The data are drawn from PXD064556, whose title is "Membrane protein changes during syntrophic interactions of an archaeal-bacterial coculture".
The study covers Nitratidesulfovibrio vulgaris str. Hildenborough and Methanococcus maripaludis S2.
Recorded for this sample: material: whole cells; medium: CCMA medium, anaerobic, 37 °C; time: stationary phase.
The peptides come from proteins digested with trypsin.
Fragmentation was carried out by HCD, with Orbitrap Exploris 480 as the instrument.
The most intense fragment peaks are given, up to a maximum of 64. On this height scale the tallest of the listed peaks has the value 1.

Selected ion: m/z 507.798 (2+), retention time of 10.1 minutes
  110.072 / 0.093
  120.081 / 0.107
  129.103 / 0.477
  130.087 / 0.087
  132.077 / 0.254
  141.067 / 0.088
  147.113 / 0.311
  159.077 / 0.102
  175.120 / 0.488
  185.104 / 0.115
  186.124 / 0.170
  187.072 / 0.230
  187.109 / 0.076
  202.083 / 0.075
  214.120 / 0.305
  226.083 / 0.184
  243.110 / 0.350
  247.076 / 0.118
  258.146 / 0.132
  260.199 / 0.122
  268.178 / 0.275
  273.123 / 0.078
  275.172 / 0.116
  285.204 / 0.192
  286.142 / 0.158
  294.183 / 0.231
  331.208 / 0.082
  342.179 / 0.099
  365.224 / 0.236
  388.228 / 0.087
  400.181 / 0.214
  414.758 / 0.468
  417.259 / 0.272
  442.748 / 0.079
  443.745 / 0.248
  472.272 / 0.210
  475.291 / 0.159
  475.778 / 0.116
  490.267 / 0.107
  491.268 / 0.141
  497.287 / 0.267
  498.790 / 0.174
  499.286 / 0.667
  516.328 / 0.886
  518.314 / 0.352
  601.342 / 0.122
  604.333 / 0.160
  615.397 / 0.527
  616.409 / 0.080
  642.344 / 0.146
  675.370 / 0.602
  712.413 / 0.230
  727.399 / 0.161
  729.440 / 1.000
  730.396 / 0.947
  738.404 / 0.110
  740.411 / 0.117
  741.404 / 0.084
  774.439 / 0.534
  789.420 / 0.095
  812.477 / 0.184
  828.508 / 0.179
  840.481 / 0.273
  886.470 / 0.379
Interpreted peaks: 175.120 [y1], 268.178 [b2-NH3], 285.204 [b2], 497.287 [b4], 498.790 [prec-H2O^2], 499.286 [prec-NH3^2], 518.314 [y4], 727.399 [b6], 730.396 [y6], 840.481 [b7]
First choice: KRPDMVLR (99%)
Molecular formula: C43H79N15O11S; Explained intensity: 24%; Source protein: Peptidase, U32 family (DVU_3314, Q725W1); Position in protein: 422-429; Protein's organism: Nitratidesulfovibrio vulgaris
Another precursor seems to contribute: NQVAESIQK (2+, m/z 508.77): 147.113 [y1], 243.110 [b2], 275.172 [y2], 342.179 [b3], 475.291 [y4], 604.333 [y5], 675.370 [y6], 774.439 [y7]